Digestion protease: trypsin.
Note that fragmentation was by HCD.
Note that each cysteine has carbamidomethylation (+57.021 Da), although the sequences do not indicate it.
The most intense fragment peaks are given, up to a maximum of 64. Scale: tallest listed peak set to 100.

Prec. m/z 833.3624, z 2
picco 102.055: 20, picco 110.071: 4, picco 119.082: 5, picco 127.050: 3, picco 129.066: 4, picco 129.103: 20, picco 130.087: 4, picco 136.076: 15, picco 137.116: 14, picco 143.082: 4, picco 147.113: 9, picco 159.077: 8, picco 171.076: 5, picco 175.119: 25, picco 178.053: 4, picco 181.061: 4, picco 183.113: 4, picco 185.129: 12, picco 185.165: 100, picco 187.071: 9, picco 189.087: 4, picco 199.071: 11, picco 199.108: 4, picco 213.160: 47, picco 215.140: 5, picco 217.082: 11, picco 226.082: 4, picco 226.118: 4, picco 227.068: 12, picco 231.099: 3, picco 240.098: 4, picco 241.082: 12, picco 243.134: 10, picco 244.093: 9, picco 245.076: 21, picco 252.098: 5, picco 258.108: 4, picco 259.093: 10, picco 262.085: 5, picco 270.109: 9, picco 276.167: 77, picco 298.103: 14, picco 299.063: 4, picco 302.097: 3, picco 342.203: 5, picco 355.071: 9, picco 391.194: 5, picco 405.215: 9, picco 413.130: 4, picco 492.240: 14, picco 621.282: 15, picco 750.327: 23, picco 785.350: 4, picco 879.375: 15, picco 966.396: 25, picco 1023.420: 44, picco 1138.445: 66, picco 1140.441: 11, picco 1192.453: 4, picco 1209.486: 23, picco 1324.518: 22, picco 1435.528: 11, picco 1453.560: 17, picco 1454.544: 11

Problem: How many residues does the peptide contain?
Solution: 15 residues long.

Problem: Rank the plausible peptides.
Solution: VIEN(deam)ADGSEEETDTR (99%)

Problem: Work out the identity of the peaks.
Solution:
- a2, 185.165
- y2, 276.167
- y10, 1138.445
- b2, 213.160
- y9, 1023.420
- y8, 966.396
- y1, 175.119
- y11, 1209.486
- y6, 750.327
- y12, 1324.518
- int. EN(deam), 245.076
- immonium E, 102.055
- y13, 1453.560
- y5, 621.282
- y7, 879.375
- y4, 492.240
- int. EN(deam)-H2O, 227.068
- int. EE-H2O, 241.082
- int. SE, 217.082
- y13-H2O, 1435.528
- int. SE-H2O, 199.071
- int. EE, 259.093
- int. IE, 243.134
- int. ADG, 244.093
- int. N(deam)A, 187.071
- int. N(deam)A-CO, 159.077
- b3, 342.203
- y3, 391.194
- int. IE-CO, 215.140
- y11-NH3, 1192.453
- int. SE-CO, 189.087
- int. N(deam)AD, 302.097
- int. ET, 231.099

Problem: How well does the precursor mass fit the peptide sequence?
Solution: Against the calculated m/z of 833.3579, the error is +5.4 ppm.